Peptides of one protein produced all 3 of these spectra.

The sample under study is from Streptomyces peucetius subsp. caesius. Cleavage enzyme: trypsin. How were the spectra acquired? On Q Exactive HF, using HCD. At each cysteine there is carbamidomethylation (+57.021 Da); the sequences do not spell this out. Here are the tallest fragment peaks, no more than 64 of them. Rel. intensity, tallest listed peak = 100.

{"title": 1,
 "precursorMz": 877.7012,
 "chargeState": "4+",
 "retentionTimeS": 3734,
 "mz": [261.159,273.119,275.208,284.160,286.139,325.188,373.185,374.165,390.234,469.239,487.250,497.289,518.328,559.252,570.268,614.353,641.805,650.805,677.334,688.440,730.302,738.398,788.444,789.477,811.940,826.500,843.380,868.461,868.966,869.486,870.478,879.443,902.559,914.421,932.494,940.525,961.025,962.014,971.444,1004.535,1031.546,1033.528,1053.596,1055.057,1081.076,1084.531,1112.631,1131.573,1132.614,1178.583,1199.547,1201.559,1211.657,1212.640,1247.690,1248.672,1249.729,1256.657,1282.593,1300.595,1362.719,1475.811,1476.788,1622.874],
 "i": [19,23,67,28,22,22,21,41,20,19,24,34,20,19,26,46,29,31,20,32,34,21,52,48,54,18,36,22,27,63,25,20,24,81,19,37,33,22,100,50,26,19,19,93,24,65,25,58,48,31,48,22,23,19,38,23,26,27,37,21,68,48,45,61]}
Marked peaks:
ion	m/z
y2+ +KK	275.21
y3+ +D	390.23
y4+ +K	518.33
y6+ +GL	688.44
y7+ +T	789.48
y8+ +I	902.56
y11+ +DTE	1247.69
y12+ +D	1362.72
y13+ +L	1475.81
y13++	738.40
y14+ +F	1622.87
y14++	811.94
y15++ +I	868.46
y16++ +Q	932.49
y17++ +G	961.03
y18++ +S	1004.54
y19++ +T	1055.06
y22++ +DTV	1212.64
b5+	570.27
b6+ +C	730.30
b7+ +L	843.38
b8+ +A	914.42
b9+ +G	971.44
b10+ +L	1084.53
b11+ +D	1199.55
b12+ +T	1300.60
b12++	650.81
b3-H2O+	284.16
b12-H2O+	1282.59
b12-H2O++	641.81
internal-IF	261.16
internal-SGQ	273.12
internal-GLD	286.14
internal-TSGQ	374.17
y15++ M+1	868.97
Assignment: STLMHCLAGLDTVTSGQIFLDDTEITGLKDKK
Certainty: firm

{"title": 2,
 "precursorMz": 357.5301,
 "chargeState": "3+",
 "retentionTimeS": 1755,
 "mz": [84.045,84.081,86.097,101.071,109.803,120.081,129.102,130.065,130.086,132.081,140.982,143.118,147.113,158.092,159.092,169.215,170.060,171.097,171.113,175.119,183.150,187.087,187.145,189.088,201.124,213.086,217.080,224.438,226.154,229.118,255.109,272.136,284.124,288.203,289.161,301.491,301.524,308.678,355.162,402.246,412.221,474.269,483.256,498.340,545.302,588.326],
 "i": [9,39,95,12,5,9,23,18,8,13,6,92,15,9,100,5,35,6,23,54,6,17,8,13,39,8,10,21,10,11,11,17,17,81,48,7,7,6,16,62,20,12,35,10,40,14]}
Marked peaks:
ion	m/z
y1+ +R	175.12
y2+ +N	289.16
y3+ +L	402.25
y4+ +W	588.33
b2+ +KP	226.15
b3++ +D	171.10
b4+ +A	412.22
b5+ +A	483.26
y1-NH3+	158.09
y2-NH3+	272.14
internal-PD	213.09
internal-PDA	284.12
internal-PDAA	355.16
imm K-NH3	84.08
imm L/I	86.10
imm W	159.09
Assignment: KPDAAWLNR
Certainty: firm

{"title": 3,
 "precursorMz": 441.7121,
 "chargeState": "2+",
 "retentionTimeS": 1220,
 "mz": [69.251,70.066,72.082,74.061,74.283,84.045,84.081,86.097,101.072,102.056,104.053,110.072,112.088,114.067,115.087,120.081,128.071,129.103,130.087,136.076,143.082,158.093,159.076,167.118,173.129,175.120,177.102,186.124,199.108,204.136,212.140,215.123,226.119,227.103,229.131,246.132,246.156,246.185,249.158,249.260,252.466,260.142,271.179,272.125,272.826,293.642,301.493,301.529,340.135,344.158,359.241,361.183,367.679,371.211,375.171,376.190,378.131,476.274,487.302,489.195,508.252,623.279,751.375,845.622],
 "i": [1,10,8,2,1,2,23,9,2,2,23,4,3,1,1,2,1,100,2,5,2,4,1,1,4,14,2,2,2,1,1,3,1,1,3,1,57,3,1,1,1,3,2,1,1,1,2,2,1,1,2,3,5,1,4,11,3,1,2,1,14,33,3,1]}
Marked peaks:
ion	m/z
y1+ +R	175.12
y2+ +A	246.16
y3+ +D	361.18
y4+ +F	508.25
y5+ +D	623.28
y6+ +K	751.38
y6++	376.19
b2+ +MK	260.14
b3+ +D	375.17
y1-NH3+	158.09
y2-NH3+	229.13
y3-NH3+	344.16
y6-NH3++	367.68
internal-DFD	378.13
imm K-NH3	84.08
imm M	104.05
imm R-NH3	112.09
imm F	120.08
Assignment: MKDFDAR
Certainty: firm

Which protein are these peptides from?
ABC transporter ATP-binding protein (OGH68_14380, A0ABY6I6B7).

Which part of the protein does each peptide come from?
STLMHCLAGLDTVTSGQIFLDDTEITGLKDKK (64-95), KPDAAWLNR (133-141), MKDFDAR (252-258).

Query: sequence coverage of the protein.
48/262 residues (18%).